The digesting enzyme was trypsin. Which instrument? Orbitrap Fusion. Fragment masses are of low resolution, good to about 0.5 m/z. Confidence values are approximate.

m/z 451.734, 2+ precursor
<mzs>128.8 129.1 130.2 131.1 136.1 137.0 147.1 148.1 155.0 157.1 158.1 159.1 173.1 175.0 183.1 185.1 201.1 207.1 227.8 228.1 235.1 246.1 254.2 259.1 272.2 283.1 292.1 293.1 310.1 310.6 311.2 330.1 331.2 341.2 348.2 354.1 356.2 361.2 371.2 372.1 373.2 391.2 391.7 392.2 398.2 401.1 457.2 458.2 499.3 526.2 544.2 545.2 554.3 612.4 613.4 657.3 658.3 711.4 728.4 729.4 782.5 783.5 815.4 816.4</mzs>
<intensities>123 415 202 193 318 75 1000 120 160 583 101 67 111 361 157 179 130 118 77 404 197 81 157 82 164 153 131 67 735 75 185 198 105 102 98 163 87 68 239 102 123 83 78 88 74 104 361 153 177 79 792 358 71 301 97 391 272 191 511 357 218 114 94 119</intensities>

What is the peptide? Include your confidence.
SSALSFYK (almost certain)

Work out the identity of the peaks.
* 129.1 = y1-H2O
* 136.1 = Y immonium
* 147.1 = y1
* 157.1 = b2-H2O
* 175.0 = b2
* 228.1 = b3-H2O
* 246.1 = b3
* 292.1 = y2-H2O
* 310.1 = y2
* 341.2 = b4-H2O
* 457.2 = y3
* 458.2 = y3 M+1
* 526.2 = y4-H2O
* 544.2 = y4
* 545.2 = y4 M+1
* 657.3 = y5
* 728.4 = y6
* 815.4 = y7